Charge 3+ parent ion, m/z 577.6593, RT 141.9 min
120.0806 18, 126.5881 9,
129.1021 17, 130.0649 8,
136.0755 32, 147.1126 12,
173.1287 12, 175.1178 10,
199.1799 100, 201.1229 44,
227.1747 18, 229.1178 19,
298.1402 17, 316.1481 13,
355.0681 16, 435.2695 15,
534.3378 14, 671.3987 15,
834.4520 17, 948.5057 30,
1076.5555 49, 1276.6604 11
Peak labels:
120.0806 → imm F
136.0755 → imm Y
173.1287 → int(LS-CO)
175.1178 → y1
199.1799 → a2
201.1229 → int(LS)
227.1747 → b2
229.1178 → int(ID)
298.1402 → int(DLS-H2O)
316.1481 → int(DLS)
435.2695 → y3
534.3378 → y4
671.3987 → y5
834.4520 → y6
948.5057 → y7
1076.5555 → y8
1276.6604 → y10
What it could be:
1. LIDLSIQNYHVFLR (prob. 0.99)
Modified residues: none; Molecular formula: C81H127N21O21; Precursor error: +2.6 ppm; Matched intensity: 88%; Backbone bonds with an ion: 9 of 13; Neutral mass: 1729.956 Da; Order not shown by the fragments: D3-L4, S5-I6, F12-L13

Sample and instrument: Proteins were cut into peptides with trypsin. Analysis was carried out on Q Exactive Plus.